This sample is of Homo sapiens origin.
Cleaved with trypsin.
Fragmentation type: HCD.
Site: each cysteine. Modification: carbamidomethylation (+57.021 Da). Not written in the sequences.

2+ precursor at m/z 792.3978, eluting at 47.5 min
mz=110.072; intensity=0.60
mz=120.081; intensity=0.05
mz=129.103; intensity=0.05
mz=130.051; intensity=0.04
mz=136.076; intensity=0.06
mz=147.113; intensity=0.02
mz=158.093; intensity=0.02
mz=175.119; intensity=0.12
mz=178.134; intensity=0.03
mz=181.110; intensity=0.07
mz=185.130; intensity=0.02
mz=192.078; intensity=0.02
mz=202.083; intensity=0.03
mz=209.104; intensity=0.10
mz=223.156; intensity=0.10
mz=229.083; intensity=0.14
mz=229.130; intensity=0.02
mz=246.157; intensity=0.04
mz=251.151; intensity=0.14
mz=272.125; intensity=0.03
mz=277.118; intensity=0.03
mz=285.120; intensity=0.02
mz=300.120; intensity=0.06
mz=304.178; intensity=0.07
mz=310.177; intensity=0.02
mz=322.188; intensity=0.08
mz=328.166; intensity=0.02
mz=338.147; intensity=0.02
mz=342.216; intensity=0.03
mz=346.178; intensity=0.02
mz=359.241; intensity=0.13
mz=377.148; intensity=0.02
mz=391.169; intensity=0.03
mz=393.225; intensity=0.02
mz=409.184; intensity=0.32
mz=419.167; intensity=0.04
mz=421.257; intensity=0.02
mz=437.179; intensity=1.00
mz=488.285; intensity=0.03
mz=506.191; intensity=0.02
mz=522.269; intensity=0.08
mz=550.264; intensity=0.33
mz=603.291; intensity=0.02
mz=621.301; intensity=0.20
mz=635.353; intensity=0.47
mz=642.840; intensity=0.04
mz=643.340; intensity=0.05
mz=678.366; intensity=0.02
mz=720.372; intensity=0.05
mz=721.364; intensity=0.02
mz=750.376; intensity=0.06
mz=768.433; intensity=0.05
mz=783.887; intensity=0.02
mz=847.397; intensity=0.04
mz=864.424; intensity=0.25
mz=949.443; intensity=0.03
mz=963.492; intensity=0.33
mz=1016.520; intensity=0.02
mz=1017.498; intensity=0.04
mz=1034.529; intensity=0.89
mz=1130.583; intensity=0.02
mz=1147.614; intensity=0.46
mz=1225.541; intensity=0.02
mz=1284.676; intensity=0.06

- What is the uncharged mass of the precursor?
  The m/z less the proton mass (1.00728), all multiplied by 2, is 1582.781 Da.

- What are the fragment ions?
  175.119 (y1) | 246.157 (y2) | 359.241 (y3) | 488.285 (y4) | 635.353 (y5) | 750.376 (y6) | 864.424 (y7) | 963.492 (y8) | 1034.529 (y9) | 1147.614 (y10) | 1284.676 (y11) | 642.840 (y11++) | 678.366 (y12++) | 229.083 (b2) | 300.120 (b3) | 437.179 (b4) | 550.264 (b5) | 621.301 (b6) | 720.372 (b7) | 949.443 (b9) | 1225.541 (b11) | 158.093 (y1-NH3) | 229.130 (y2-NH3) | 342.216 (y3-NH3) | 847.397 (y7-NH3) | 1016.520 (y9-H2O) | 1017.498 (y9-NH3) | 1130.583 (y10-NH3) | 419.167 (b4-H2O) | 603.291 (b6-H2O) | 272.125 (a3) | 409.184 (a4) | 522.269 (a5) | 783.887 (p-NH3++) | 181.110 (AH-CO internal) | 185.130 (LA internal) | 209.104 (AH internal) | 223.156 (HL-CO internal) | 251.151 (HL internal) | 277.118 (FE internal) | 322.188 (AHL internal) | 338.147 (EAH internal) | 377.148 (NDF internal) | 393.225 (AHLA internal) | 421.257 (HLAV internal) | 506.191 (NDFE internal) | 110.072 (Imm-H) | 120.081 (Imm-F) | 643.340 (y11++ isotope)

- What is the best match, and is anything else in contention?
  (ac)-GEAHLAVNDFELAR - almost certain

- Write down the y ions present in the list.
  y1, y2, y3, y4, y5, y6, y7, y8, y9, y10, y11 and y12.

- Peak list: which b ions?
  b2, b3, b4, b5, b6, b7, b9 and b11.